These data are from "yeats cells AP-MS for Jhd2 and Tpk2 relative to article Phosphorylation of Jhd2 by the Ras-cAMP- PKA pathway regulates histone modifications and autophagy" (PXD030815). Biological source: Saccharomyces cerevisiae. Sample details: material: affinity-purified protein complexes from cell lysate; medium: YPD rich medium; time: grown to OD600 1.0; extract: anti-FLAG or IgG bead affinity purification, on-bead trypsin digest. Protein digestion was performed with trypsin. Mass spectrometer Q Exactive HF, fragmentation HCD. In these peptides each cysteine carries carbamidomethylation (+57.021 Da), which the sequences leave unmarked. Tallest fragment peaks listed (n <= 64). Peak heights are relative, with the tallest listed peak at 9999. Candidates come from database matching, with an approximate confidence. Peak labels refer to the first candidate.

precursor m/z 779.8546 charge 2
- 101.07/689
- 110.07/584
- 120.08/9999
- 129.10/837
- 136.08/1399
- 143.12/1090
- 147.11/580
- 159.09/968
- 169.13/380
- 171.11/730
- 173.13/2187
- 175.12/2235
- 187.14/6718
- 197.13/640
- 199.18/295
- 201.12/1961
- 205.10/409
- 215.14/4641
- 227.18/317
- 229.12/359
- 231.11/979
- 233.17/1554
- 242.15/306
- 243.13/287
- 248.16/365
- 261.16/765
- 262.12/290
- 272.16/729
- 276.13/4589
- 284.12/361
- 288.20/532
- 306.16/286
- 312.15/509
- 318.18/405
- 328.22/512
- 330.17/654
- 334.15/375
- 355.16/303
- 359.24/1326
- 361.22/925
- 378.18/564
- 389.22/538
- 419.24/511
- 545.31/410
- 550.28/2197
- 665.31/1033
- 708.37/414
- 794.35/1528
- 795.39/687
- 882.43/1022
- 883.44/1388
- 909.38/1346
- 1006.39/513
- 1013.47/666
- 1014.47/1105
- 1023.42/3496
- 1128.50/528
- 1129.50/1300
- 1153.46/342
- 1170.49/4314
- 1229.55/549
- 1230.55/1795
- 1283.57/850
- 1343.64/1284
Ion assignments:
y(1): 175.12
y(2): 288.20
y(3): 419.24
y(4): 550.28
y(5): 665.31
y(6): 794.35
y(7): 909.38
y(8): 1023.42
y(9): 1170.49
y(10): 1283.57
b(3): 276.13
b(4): 389.22
y(8)-NH3: 1006.39
y(9)-NH3: 1153.46
a(2): 101.07
a(4): 361.22
int GF: 205.10
int FL-CO: 233.17
int FL: 261.16
int FN: 262.12
int GFL: 318.18
immonium F: 120.08
First choice: AGFLFNDEDMMIR
How sure: 99%
Theoretical neutral mass: 1557.6956 Da | Mass error: -0.6 ppm | Intensity explained: 48% | Backbone bonds with an ion: 10 of 12 | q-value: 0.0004 | Taxon: Saccharomyces cerevisiae | Neutral mass: 1557.695 Da | Peptide ends: one end was not made by the enzyme